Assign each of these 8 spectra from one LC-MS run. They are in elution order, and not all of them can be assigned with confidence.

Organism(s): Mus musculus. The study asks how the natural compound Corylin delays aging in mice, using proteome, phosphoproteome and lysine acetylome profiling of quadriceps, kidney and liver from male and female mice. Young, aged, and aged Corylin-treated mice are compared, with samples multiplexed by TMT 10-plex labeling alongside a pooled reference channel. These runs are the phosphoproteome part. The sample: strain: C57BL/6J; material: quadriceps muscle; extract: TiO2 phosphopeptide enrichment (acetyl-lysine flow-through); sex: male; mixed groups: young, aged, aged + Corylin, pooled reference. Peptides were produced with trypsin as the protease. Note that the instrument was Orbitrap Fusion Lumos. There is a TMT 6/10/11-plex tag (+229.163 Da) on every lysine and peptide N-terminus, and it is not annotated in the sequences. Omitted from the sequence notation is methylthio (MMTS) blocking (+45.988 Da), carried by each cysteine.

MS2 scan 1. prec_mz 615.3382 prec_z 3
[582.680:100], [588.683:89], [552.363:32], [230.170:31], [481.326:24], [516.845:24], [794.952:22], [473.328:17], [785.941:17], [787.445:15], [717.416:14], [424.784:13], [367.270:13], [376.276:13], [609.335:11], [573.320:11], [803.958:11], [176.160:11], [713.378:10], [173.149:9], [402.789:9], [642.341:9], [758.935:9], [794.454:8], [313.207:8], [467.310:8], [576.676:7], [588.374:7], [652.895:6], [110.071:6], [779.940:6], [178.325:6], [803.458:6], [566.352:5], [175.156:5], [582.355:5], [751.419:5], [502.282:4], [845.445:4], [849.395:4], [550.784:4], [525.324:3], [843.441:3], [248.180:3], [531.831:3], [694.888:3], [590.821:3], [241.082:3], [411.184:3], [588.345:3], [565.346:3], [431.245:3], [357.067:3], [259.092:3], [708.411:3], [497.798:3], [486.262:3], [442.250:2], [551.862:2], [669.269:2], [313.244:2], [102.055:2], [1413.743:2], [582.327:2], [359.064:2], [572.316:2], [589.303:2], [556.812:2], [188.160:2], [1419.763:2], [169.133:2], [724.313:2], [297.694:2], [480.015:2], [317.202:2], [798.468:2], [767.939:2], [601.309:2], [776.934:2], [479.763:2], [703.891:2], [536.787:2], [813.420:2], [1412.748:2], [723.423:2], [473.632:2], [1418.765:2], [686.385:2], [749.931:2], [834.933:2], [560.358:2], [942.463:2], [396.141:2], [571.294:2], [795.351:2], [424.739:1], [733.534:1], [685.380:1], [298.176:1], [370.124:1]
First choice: T[Phospho]EELEEAKK
Assignment confidence: 99%
Other possibilities: none close
Molecular formula: C69[13C]12H138N14[15N]3O28P
Assignments:
102.055  immonium E
230.170  whole tag
367.270  y2(2+)
376.276  y1
402.789  y3(2+)
411.184  b1
442.250  b2-98
467.310  y4(2+)
531.831  y5(2+)
571.294  b3-98
582.680  precursor-98(3+)
588.374  y6(2+)
609.335  precursor-18(3+)
652.895  y7(2+)
669.269  b3
708.411  y8-18(2+)
717.416  y8(2+)
733.534  y2
813.420  b5-98
942.463  b6-98

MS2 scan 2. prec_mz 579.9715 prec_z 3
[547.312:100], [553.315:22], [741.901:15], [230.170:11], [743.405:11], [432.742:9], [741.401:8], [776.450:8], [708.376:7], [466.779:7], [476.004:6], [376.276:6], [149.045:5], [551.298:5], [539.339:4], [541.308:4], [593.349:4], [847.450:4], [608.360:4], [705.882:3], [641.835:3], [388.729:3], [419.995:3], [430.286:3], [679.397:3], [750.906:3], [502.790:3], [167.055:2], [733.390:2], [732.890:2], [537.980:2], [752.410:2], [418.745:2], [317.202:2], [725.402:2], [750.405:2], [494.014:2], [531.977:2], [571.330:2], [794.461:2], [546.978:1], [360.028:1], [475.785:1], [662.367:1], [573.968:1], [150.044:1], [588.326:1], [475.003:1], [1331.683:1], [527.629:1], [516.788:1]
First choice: SLYDRPAS[Phospho]YK
Assignment confidence: 99%
Other possibilities: none close
Molecular formula: C70[13C]8H123N16[15N]2O24P
Assignments:
230.170  whole tag
317.202  b1
376.276  y1
388.729  y5-98(2+)
430.286  b2
432.742  b5(2+)
466.779  y6-98(2+)
516.788  b7(2+)
539.339  y2
547.312  precursor-98(3+)
551.298  b8-98(2+)
573.968  precursor-18(3+)
593.349  b3
608.360  y3-98
662.367  y9-98(2+)
679.397  y4-98
708.376  b4
776.450  y5-98
847.450  b5-17

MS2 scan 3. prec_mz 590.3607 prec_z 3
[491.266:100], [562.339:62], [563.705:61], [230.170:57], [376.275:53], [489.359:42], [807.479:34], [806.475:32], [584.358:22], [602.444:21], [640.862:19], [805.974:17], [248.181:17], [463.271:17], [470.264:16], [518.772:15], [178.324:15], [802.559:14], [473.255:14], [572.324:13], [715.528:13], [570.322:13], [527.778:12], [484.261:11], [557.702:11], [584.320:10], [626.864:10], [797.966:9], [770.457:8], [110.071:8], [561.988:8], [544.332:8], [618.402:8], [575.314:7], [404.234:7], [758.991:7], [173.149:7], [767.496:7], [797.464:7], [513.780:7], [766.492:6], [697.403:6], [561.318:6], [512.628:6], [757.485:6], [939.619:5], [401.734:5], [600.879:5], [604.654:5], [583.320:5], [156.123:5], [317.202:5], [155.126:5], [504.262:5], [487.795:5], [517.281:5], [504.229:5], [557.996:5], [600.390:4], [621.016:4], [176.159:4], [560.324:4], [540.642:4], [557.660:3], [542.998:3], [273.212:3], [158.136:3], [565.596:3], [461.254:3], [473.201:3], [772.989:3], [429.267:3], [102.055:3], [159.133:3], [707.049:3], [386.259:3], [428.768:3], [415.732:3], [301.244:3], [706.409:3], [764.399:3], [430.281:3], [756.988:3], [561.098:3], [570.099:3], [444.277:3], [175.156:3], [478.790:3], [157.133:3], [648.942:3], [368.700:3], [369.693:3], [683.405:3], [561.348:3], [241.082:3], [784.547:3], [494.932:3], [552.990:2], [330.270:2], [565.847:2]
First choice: Y[Phospho]KHSLIIK
Assignment confidence: 99%
Other possibilities: none close
Molecular formula: C72[13C]12H141N15[15N]3O20P
Assignments:
110.071  immonium H
230.170  whole tag
376.275  y1
415.732  b2(2+)
473.201  b1
484.261  b3(2+)
489.359  y2
518.772  b4-18(2+)
527.778  b4(2+)
557.702  precursor-98(3+)
575.314  b5-18(2+)
584.320  b5(2+)
584.358  precursor-18(3+)
602.444  y3
640.862  b6(2+)
648.942  y7(2+)
697.403  b7(2+)
715.528  y4
784.547  y5-18
802.559  y5
939.619  y6

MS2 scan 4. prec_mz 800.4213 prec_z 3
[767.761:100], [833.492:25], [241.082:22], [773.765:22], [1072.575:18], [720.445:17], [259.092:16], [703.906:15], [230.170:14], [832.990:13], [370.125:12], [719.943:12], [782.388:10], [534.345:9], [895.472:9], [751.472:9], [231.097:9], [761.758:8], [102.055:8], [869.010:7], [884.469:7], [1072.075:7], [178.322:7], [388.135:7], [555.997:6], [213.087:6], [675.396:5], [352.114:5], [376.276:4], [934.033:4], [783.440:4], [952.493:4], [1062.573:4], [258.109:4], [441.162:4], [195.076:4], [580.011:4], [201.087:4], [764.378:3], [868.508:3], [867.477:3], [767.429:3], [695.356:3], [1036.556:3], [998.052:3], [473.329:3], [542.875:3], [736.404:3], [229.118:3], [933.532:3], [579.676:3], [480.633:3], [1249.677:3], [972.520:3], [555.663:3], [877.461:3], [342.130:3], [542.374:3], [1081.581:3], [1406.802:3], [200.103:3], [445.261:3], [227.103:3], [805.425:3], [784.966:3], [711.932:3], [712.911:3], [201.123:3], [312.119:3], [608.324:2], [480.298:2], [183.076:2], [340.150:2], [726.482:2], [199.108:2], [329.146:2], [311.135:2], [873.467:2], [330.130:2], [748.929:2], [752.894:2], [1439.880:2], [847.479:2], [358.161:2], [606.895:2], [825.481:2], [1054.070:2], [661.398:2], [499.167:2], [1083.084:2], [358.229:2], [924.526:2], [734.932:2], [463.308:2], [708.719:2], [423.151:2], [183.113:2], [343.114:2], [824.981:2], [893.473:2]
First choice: GASYSSIPKFS[Phospho]SDASK
Assignment confidence: 98%
Other possibilities: none close
Molecular formula: C95[13C]12H171N21[15N]3O35P
Assignments:
230.170  whole tag
358.229  b2
376.276  y1
445.261  b3
463.308  y2
534.345  y3
608.324  b4
675.396  b9(2+)
695.356  b5
703.906  y9-98(2+)
736.404  y5
748.929  b10(2+)
752.894  y9(2+)
764.378  b6-18
767.761  precursor-98(3+)
782.388  b6
783.440  b11-98(2+)
805.425  y6-98
847.479  y12-98(2+)
867.477  a7
877.461  b7-18
884.469  b13-98(2+)
895.472  b7
952.493  y7-98
972.520  y14-98(2+)
1406.802  y9-98

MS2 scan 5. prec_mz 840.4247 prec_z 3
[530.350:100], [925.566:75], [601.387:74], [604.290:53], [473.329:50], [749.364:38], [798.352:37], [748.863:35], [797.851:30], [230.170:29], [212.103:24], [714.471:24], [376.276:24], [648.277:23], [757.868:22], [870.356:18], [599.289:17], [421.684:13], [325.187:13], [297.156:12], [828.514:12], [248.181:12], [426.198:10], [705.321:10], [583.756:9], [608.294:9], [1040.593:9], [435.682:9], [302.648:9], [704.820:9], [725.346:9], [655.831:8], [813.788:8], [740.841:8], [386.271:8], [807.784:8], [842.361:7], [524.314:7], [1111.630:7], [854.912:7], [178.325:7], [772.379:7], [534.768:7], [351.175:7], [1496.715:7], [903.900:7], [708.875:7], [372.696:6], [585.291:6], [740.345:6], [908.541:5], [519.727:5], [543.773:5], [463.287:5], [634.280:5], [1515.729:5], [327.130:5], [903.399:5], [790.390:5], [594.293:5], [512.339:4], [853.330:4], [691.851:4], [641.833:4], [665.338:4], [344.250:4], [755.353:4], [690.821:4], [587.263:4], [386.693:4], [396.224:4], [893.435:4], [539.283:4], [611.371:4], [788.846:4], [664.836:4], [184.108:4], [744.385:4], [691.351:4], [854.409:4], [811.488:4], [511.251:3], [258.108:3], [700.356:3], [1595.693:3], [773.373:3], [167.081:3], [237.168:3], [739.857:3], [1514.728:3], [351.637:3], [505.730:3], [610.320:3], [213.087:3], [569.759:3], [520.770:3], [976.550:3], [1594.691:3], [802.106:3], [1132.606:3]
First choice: RCS[Phospho]PAPAQELADPNLAGPK
Assignment confidence: 99%
Other possibilities: none close
Molecular formula: C99[13C]8H178N27[15N]2O34PS2
Assignments:
184.108  internal PN-28
212.103  internal PN
213.087  internal DP
230.170  whole tag
237.168  y2(2+)
258.108  internal QE
297.156  internal PAQ
302.648  b3-98(2+)
325.187  internal PNL
327.130  internal DPN
351.175  b4-98(2+)
351.637  b3(2+)
376.276  y1
386.271  b1
386.693  b5-98(2+)
396.224  internal PNLA
426.198  internal PAQE
435.682  b5(2+)
463.287  y7(2+)
473.329  y2
512.339  y3-18
519.727  b7(2+)
530.350  y3
534.768  b8-98(2+)
539.283  internal PAQEL
583.756  b8(2+)
599.289  b9-98(2+)
601.387  y4
604.290  b3-98
610.320  internal PAQELA
648.277  b9(2+)
655.831  b10-98(2+)
691.351  b11-98(2+)
691.851  b11-98(2+) M+1
704.820  b10(2+)
705.321  b10(2+) M+1
714.471  y5
740.345  b11(2+)
740.841  b11(2+) M+1
748.863  b12-98(2+)
749.364  b12-98(2+) M+1
772.379  b5-98
788.846  b12-18(2+)
797.851  b12(2+)
798.352  b12(2+) M+1
811.488  y6-17
828.514  y6
842.361  a5
853.330  b5-17
854.409  b14-98(2+)
854.912  b14-98(2+) M+1
870.356  b5
903.399  b14(2+)
903.900  b14(2+) M+1
908.541  y7-17
925.566  y7
1040.593  y8
1111.630  y9
1496.715  b12-98
1594.691  b12
1595.693  b12 M+1

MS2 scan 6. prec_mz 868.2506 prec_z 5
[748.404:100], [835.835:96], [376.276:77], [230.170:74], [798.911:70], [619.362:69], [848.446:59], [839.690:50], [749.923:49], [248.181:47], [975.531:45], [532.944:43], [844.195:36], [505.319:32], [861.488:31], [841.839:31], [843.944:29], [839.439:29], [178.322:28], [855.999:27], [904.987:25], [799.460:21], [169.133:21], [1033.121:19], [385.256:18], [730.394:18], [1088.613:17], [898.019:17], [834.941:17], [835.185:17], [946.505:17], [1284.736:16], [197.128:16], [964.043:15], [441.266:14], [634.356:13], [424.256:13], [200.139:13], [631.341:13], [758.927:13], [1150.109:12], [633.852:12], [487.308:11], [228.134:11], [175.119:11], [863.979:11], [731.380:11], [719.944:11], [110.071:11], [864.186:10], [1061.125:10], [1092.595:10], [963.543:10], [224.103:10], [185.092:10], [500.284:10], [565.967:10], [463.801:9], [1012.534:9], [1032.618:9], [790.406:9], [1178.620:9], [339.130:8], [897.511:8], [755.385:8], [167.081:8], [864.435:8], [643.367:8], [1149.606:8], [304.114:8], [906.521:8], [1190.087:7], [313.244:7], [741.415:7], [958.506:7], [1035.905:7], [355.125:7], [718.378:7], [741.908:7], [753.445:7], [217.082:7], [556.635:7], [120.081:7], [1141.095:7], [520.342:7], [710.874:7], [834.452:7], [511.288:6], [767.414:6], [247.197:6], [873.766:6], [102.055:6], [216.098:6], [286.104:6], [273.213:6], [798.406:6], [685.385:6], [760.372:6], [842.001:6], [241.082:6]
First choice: KRNS[Phospho]LESQDVLTNQEDGPSISESPVLNIENEK
Assignment confidence: 98%
Other possibilities: none close
Molecular formula: C172[13C]12H306N46[15N]3O68P
Assignments:
102.055  immonium E
167.081  internal PS-18
169.133  internal PV-28
185.092  internal PS
197.128  internal PV
200.139  internal LN-28
216.098  internal SQ
217.082  internal ES
228.134  internal LN
230.170  whole tag
286.104  internal SES-18
304.114  internal SES
376.276  y1
424.256  internal PVLN
463.801  b4-98(2+)
487.308  y2-18
505.319  y2
520.342  b5-98(2+)
532.944  b9(3+)
565.967  b10(3+)
619.362  y3
633.852  b6(2+)
634.356  y9-17(2+)
730.394  y4-18
731.380  y4-17
741.908  y11-18(2+)
748.404  y4
749.923  b9-98(2+)
790.406  b9-17(2+)
798.911  b9(2+)
799.460  b10-98(2+)
839.439  b10-18(2+)
848.446  b10(2+)
855.999  b11-98(2+)
861.488  y5
904.987  b11(2+)
906.521  b12-98(2+)
946.505  b12-18(2+)
958.506  y6-17
963.543  b13-98(2+)
964.043  b13-98(2+) M+1
975.531  y6
1012.534  b13(2+)
1088.613  y7
1149.606  b16-98(2+)
1150.109  b16-98(2+) M+1
1190.087  b16-17(2+)
1284.736  y9

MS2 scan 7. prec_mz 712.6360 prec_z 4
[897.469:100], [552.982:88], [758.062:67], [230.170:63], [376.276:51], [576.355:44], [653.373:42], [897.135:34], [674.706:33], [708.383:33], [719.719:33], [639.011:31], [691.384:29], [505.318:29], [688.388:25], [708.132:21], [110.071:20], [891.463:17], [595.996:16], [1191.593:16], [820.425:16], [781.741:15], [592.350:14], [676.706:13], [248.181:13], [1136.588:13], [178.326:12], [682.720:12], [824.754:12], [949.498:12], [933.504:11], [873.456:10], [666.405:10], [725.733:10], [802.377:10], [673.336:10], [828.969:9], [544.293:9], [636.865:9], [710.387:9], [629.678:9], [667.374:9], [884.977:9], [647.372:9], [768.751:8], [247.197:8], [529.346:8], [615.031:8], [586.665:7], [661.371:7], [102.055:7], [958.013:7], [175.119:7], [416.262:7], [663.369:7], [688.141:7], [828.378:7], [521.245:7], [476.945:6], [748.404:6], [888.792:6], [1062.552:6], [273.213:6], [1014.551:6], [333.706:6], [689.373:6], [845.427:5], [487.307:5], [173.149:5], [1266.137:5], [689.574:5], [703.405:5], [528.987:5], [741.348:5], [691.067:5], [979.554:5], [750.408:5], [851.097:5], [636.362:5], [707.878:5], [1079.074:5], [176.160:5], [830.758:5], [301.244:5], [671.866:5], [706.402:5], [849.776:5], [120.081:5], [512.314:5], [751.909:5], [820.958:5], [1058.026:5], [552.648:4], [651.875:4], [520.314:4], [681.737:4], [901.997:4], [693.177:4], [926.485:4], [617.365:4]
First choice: ANEEELKRLDEELEDAEK
Assignment confidence: 99%
Other possibilities: none close
Molecular formula: C113[13C]12H206N27[15N]3O44
Assignments:
102.055  immonium E
230.170  whole tag
273.213  a1
376.276  y1
476.945  b8(3+)
487.307  y2-18
505.318  y2
544.293  b3
552.982  b10(3+)
576.355  y3
595.996  b11(3+)
636.865  b7(2+)
639.011  b12(3+)
673.336  b4
676.706  b13(3+)
682.720  y13(3+)
691.384  y4
706.402  b8-17(2+)
708.132  precursor-18(4+)
708.383  precursor-17(4+)
719.719  b14(3+)
725.733  y14(3+)
758.062  b15(3+)
768.751  y15(3+)
781.741  b16(3+)
802.377  b5
820.425  y5
824.754  b17(3+)
828.969  b10(2+)
849.776  y17(3+)
884.977  b11-17(2+)
933.504  y6
949.498  b12-17(2+)
958.013  b12(2+)
1014.551  b13(2+)
1062.552  y7
1079.074  b14(2+)
1136.588  b15(2+)
1191.593  y8

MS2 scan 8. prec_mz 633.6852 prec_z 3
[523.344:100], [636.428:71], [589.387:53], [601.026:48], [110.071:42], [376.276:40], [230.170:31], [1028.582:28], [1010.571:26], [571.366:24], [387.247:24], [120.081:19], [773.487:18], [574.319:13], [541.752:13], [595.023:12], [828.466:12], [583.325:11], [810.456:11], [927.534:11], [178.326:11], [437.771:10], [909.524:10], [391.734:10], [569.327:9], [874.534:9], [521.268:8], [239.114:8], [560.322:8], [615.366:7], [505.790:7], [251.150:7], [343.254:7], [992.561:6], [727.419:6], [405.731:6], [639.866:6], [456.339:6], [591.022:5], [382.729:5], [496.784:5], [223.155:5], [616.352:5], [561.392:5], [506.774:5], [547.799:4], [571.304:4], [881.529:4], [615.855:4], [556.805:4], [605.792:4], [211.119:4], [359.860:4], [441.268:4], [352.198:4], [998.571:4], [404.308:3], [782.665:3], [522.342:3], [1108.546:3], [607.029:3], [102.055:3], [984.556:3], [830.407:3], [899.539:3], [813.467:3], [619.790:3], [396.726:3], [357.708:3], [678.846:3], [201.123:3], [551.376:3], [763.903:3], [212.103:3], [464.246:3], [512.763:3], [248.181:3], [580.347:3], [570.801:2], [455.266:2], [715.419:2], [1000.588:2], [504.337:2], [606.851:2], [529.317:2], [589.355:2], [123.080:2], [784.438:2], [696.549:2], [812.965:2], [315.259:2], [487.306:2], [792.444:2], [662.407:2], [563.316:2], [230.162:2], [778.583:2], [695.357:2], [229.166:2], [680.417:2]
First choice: LLDSS[Phospho]TVTHLFK
Assignment confidence: 50%
Other possibilities: LLDS[Phospho]STVTHLFK, probability 40%; LLDSST[Phospho]VTHLFK, probability 10%
The fragments leave the site open.
Assignments, assuming the first:
110.071  immonium H
120.081  immonium F
201.123  internal TV
211.119  internal TH-28
223.155  internal HL-28
230.170  whole tag
239.114  internal TH
251.150  internal HL
315.259  a1
343.254  b1
352.198  internal THL
376.276  y1
387.247  y4(2+)
437.771  y5(2+)
456.339  b2
487.306  y6(2+)
523.344  y2
529.317  y7-17(2+)
571.366  b3
583.325  b9-98(2+)
601.026  precursor-98(3+)
615.855  y9-98(2+)
616.352  y9-98(2+) M+1
636.428  y3
639.866  b10-98(2+)
727.419  b5-98
773.487  y4
828.466  b6-98
874.534  y5
927.534  b7-98
1028.582  b8-98
1108.546  b8-18